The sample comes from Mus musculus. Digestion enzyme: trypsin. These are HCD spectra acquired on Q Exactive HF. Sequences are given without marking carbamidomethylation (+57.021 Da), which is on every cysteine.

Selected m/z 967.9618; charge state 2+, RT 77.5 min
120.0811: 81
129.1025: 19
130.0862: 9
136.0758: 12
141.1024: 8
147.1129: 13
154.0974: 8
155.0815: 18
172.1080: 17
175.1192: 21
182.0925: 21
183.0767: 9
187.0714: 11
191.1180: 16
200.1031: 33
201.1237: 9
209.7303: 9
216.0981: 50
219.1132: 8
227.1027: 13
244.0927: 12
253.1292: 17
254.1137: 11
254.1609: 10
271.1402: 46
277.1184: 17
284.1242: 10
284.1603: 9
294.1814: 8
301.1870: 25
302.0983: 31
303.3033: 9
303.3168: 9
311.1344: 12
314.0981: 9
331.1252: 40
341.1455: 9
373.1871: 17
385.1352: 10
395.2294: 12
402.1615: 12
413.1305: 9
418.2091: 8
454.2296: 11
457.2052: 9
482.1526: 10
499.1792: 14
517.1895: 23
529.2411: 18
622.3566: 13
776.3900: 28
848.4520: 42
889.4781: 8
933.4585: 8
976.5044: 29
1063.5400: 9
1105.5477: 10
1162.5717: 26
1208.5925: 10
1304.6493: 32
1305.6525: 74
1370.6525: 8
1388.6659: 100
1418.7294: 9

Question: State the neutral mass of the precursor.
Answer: 1933.909 Da, found by subtracting 1.00728 from the m/z and multiplying the difference by 2.

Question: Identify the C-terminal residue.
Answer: Arginine [R].

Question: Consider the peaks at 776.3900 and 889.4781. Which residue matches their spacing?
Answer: Difference 113.0881, in line with leucine or isoleucine (L/I) (residue mass 113.0841).

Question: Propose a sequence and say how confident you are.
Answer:
1. QAAFEPEGESLGTGLSADR | confident, 99%

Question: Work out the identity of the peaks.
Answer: 175.1192 [y1], 776.3900 [y8], 889.4781 [y9], 976.5044 [y10], 1105.5477 [y11], 1162.5717 [y12], 1388.6659 [y14], 200.1031 [b2], 271.1402 [b3], 418.2091 [b4], 1370.6525 [y14-H2O], 182.0925 [b2-H2O], 183.0767 [b2-NH3], 253.1292 [b3-H2O], 254.1137 [b3-NH3], 529.2411 [b5-H2O], 172.1080 [a2], 216.0981 [int(GTG)], 284.1242 [int(PEG)], 120.0811 [immonium F]

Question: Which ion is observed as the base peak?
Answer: The ion y14 gives the peak at m/z 1388.6659; it corresponds to the last 14 residues (PEGESLGTGLSADR), charge 1+.